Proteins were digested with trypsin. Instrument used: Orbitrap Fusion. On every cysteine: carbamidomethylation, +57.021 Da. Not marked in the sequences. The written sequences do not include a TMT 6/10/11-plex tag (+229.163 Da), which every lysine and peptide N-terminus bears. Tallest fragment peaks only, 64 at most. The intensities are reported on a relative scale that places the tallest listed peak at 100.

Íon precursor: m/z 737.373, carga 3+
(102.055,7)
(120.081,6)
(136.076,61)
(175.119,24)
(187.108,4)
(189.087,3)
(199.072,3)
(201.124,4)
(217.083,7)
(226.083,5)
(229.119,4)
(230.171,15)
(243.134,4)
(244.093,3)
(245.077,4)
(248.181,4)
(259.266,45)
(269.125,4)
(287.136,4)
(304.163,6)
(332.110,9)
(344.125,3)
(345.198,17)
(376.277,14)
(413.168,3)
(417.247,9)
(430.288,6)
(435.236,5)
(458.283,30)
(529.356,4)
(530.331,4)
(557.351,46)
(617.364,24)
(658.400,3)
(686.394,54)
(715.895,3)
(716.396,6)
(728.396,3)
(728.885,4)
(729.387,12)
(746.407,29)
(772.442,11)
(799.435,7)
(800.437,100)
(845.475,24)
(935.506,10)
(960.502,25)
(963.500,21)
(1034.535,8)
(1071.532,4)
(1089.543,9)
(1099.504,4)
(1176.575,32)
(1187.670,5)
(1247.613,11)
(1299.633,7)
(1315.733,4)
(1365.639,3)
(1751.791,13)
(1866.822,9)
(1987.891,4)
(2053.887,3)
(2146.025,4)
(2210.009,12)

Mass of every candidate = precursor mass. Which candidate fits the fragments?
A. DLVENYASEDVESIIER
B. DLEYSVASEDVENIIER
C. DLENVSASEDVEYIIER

DLVENYASEDVESIIER (A). The number of matched b and y ions is 19 for A, 6 for B and 7 for C.

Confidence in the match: confident, 99%
Fragment assignments: 800.437 (b5), 136.076 (imm. Y), 686.394 (b4), 557.351 (b3), 1176.575 (y10), 458.283 (b2), 746.407 (y6), 960.502 (y8), 617.364 (y5), 845.475 (y7), 175.119 (y1), 963.500 (b6), 345.198 (b1), 230.171 (tag ion), 772.442 (a5), 1247.613 (y11), 935.506 (a6), 1089.543 (y9), 332.110 (SED internal), 417.247 (y3), 1034.535 (b7), 102.055 (imm. E), 217.083 (SE internal), 430.288 (a2), 304.163 (y2), 226.083 (EN-H2O internal), 529.356 (a3), 530.331 (y4), 201.124 (SI internal), 287.136 (y2-NH3), 243.134 (IE internal), 229.119 (VE internal), 1071.532 (y9-H2O), 245.077 (ED internal), 189.087 (SE-CO internal), 658.400 (a4), 244.093 (EN internal), 1365.639 (b10), 199.072 (SE-H2O internal), 728.396 (y6-H2O)